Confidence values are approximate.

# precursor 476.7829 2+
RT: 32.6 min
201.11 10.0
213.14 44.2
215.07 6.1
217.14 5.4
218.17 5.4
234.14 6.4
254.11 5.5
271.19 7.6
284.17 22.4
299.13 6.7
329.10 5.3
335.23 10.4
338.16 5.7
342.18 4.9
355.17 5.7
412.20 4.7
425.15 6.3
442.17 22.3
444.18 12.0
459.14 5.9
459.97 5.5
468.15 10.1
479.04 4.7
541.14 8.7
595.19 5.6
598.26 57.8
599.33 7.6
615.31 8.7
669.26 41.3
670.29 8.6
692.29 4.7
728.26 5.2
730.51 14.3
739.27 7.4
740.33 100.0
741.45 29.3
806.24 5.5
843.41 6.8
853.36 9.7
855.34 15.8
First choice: VLAAGVID[Dehydrated]GR
Estimated confidence: 0.85
Other contenders: none in contention
Mods: dehydration on D8
Mass error: +1.1 ppm
Backbone bonds with an ion: 7 of 9
Protein: 5-methyltetrahydropteroyltriglutamate--homocysteine methyltransferase (metE, P80877)
Residues: 283-292
Species: Bacillus subtilis
Precursor neutral mass: 951.551 Da
Residues whose order the peaks leave open: D8-R10
Ions assigned:
201.11 10.0 (?)
213.14 44.2 (b2)
215.07 6.1 (y2-NH3)
217.14 5.4 (?)
218.17 5.4 (?)
234.14 6.4 (?)
254.11 5.5 (?)
271.19 7.6 (y5++)
284.17 22.4 (b3)
299.13 6.7 (?)
329.10 5.3 (y3)
335.23 10.4 (y7++)
338.16 5.7 (b4-NH3)
342.18 4.9 (?)
355.17 5.7 (b4)
412.20 4.7 (b5)
425.15 6.3 (y4-NH3)
442.17 22.3 (y4)
444.18 12.0 (?)
459.14 5.9 (?)
459.97 5.5 (?)
468.15 10.1 (?)
479.04 4.7 (?)
541.14 8.7 (y5)
595.19 5.6 (?)
598.26 57.8 (y6)
599.33 7.6 (y6 isotope)
615.31 8.7 (?)
669.26 41.3 (y7)
670.29 8.6 (y7 isotope)
692.29 4.7 (?)
728.26 5.2 (?)
730.51 14.3 (?)
739.27 7.4 (?)
740.33 100.0 (y8)
741.45 29.3 (y8 isotope)
806.24 5.5 (?)
843.41 6.8 (?)
853.36 9.7 (y9)
855.34 15.8 (?)

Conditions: The sample was sourced from Bacillus subtilis subsp. subtilis NCIB 3610 = ATCC 6051 = DSM 10. Sample conditions: strain: NCIB 3610; material: pellicle biofilm cells; time: 28 h. Proteins were subjected to digestion with trypsin. For these spectra the fragmentation method was HCD. Expect fragment mass errors of up to 0.5 m/z.